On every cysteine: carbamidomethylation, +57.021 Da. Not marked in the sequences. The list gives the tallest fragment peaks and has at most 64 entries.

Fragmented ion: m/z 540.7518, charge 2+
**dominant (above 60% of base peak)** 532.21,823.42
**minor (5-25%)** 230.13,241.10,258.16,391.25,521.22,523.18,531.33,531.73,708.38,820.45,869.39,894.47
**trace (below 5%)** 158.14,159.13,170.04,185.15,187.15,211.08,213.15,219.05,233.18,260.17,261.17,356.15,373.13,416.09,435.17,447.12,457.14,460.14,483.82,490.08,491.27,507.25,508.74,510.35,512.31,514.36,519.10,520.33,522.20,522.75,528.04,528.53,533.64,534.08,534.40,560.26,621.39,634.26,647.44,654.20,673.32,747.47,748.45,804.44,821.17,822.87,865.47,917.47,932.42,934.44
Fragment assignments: 260.17 -> y2; 391.25 -> y3; 520.33 -> y4; 621.39 -> y5; 708.38 -> y6; 823.42 -> y7; 894.47 -> y8; 258.16 -> b2; 373.13 -> b3; 934.44 -> b8; 230.13 -> a2; 532.21 -> parent-H2O^2+
Possible peptides:
1. WADSTEMLK	99%
Formula: C47H73N11O16S
Intensity explained: 58%
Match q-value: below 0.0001
From protein: enoyl-[acyl-carrier-protein] reductase (AB1Y20_004257, A0AB34J974)
Order not fixed by the main ion series: none

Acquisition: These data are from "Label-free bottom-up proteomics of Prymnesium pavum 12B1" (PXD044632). This one is from Prymnesium parvum. Sample details: strain: 12B1; material: lyophilized cell pellet; extract: tryptic peptides (urea/SDS lysate). Digest: trypsin. Spectra were acquired by CID fragmentation; the instrument was Orbitrap Fusion. Low-resolution MS/MS; allow 0.5 m/z on fragment masses.